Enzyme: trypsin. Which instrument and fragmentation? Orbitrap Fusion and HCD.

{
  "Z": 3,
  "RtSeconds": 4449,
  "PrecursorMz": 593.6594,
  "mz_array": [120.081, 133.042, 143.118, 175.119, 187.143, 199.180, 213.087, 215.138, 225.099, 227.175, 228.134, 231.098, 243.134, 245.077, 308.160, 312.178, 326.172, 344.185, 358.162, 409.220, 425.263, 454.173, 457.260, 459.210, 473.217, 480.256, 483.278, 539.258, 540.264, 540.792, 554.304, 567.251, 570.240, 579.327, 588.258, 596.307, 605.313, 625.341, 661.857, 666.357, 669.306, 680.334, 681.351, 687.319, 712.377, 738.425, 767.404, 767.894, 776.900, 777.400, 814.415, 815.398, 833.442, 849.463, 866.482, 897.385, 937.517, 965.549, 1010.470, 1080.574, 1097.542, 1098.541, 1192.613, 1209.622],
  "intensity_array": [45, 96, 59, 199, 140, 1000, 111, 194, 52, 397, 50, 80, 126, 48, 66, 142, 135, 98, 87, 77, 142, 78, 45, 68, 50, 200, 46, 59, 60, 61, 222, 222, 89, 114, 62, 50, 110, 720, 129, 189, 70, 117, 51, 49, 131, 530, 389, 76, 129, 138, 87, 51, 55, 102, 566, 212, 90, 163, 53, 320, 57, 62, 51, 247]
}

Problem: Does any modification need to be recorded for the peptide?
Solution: No, nothing to report.

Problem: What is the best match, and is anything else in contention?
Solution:
  LLETLEDVQIAELHR | near certain, 99%

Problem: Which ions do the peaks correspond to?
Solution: {"y1": 175.12, "y2": 312.18, "y3": 425.26, "y4": 554.30, "y5": 625.34, "y6": 738.43, "y7": 866.48, "y8": 965.55, "y8(2+)": 483.28, "y9": 1080.57, "y9(2+)": 540.79, "y10": 1209.62, "y10(2+)": 605.31, "y11(2+)": 661.86, "y12(2+)": 712.38, "y13(2+)": 776.90, "y14(2+)": 833.44, "b2": 227.18, "b4": 457.26, "b7": 814.42, "y7-NH3": 849.46, "y10-H2O(2+)": 596.31, "y13-H2O(2+)": 767.89, "a2": 199.18, "int TL-CO": 187.14, "int ET-H2O": 213.09, "int TL": 215.14, "int VQ": 228.13, "int ET": 231.10, "int LE": 243.13, "int ED": 245.08, "int LED": 358.16, "int TLED": 459.21, "y13(2+) isotope": 777.40}

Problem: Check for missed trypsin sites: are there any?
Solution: The peptide contains none.

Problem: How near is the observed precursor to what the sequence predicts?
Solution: The calculated m/z equals 593.6597; accordingly, the error equals -0.6 ppm.

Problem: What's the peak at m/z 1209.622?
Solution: Peak at m/z 1209.622, assigned y10: the last 10 residues (EDVQIAELHR), charge 1+.